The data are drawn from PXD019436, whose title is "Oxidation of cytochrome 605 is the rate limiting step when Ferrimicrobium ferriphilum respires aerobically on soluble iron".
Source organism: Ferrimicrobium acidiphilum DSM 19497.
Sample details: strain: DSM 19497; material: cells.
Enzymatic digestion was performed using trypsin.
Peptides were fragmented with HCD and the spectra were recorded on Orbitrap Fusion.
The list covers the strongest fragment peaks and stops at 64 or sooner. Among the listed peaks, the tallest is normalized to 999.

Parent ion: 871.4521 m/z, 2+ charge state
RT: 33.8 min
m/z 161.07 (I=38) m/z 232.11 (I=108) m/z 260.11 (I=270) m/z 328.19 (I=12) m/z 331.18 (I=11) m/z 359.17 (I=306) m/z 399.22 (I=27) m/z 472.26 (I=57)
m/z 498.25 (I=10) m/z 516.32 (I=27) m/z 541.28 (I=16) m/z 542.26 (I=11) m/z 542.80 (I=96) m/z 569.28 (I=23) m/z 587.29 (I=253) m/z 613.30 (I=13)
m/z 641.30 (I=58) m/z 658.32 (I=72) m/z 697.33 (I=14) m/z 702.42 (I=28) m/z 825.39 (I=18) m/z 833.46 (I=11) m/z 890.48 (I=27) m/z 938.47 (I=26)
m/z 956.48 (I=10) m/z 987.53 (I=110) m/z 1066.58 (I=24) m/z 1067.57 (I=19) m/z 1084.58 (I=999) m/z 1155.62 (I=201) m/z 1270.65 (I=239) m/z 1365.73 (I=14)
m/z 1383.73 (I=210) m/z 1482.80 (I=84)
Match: (cam)-MAVLDAPPGMSVQQIK
How sure: 0.65
Labelled peaks: 516.32 [y(4)], 702.42 [y(6)], 833.46 [y(7)], 890.48 [y(8)], 987.53 [y(9)], 1084.58 [y(10)], 542.80 [y(10)^2+], 1155.62 [y(11)], 1270.65 [y(12)], 1383.73 [y(13)], 1482.80 [y(14)], 260.11 [b(2)], 359.17 [b(3)], 472.26 [b(4)], 587.29 [b(5)], 658.32 [b(6)], 1365.73 [y(13)-H2O], 569.28 [b(5)-H2O], 161.07 [a(1)], 232.11 [a(2)], 331.18 [a(3)], 328.19 [int(VLD)], 399.22 [int(AVLD)]